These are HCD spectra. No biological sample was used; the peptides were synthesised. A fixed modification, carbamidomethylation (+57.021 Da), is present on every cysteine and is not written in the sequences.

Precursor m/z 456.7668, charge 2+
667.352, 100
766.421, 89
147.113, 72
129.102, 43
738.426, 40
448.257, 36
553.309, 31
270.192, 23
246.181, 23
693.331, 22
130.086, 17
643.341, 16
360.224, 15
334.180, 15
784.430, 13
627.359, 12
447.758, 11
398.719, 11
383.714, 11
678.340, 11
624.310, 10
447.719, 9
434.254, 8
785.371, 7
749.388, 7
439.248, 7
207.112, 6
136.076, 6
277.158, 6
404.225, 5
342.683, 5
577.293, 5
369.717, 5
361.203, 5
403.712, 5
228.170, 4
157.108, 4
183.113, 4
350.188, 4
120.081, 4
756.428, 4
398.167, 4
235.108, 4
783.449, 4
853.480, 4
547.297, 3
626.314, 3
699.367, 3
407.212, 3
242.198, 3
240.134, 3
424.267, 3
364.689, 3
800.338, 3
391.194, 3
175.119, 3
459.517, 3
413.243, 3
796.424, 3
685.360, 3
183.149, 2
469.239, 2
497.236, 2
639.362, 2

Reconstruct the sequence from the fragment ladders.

The precursor, m/z 456.7668 with charge state 2+, has neutral mass 911.519 Da.

y-ion series, C-terminus onward, starting at 19.018 (water plus a proton):
y1 147.113: +128.095 = K
y2 246.181: +99.068 = V
y3 360.224: +114.043 = N
y 643.341: +283.117 = a gap that could be P + W
y 756.428: +113.087 = L/I
Step from the final y ion to the whole peptide (MH+): 156.10 = R

From the N-terminus, the b series, with one proton (1.007) as its origin:
b2 270.192: +269.185 = a gap that could be L/I + R
b4 424.267: +154.075 = a gap that could be G + P
b5 553.309: +129.042 = E
b6 667.352: +114.043 = N
b7 766.421: +99.069 = V
Spacing between the final b ion and MH+ minus water: 128.09 = K

Result: RL[gap 154.075]ENVK, incomplete where a mass is shown. I and L are not distinguished.

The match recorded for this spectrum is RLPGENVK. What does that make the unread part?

154.075 Da is PG, whose residues add up to 154.074.
Peptide mass: 911.519 Da (calculated).

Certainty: 0.99
Fragment annotation: 147.11 is y1; 246.18 is y2; 360.22 is y3; 643.34 is y6; 756.43 is y7; 270.19 is b2; 424.27 is b4; 553.31 is b5; 277.16 is b5^2; 667.35 is b6; 334.18 is b6^2; 766.42 is b7; 383.71 is b7^2; 129.10 is y1-H2O; 130.09 is y1-NH3; 228.17 is y2-H2O; 626.31 is y6-NH3; 749.39 is b7-NH3; 242.20 is a2; 639.36 is a6; 738.43 is a7; 447.76 is precursor-H2O^2; 448.26 is precursor-NH3^2; 398.17 is int PGEN; 497.24 is int PGENV